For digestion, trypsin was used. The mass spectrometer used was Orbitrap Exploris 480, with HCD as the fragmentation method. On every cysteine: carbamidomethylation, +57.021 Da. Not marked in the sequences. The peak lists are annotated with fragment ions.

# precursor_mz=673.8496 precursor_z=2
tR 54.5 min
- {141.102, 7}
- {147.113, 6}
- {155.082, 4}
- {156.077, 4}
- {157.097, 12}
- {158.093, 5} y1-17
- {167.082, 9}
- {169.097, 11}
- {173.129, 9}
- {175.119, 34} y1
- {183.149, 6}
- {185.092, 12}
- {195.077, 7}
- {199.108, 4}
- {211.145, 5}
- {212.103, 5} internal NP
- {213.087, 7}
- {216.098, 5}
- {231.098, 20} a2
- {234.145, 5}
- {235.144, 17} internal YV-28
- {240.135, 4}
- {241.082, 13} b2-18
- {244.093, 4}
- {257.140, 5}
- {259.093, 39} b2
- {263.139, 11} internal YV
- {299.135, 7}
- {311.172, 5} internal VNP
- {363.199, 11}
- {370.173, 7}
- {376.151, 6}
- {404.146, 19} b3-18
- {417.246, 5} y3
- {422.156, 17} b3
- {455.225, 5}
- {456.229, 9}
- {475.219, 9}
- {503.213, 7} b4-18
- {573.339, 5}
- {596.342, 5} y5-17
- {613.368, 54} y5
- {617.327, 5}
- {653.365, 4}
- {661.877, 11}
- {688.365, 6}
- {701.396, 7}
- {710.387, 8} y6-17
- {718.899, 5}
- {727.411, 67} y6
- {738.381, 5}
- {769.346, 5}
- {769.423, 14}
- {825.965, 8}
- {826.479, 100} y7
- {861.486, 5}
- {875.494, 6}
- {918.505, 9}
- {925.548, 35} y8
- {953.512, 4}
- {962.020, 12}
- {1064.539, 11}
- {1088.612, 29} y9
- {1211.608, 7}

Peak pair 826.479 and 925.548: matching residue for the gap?
Between the peaks lies a gap of 99.069, matching valine (V), for which the residue mass is 99.068.

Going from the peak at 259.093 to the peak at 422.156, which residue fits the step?
A difference of 163.063 is observed; it matches tyrosine (Y), residue mass 163.063.

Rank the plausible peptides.
EEYVVNPVLER [99%]

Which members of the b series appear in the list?
b2 and b3.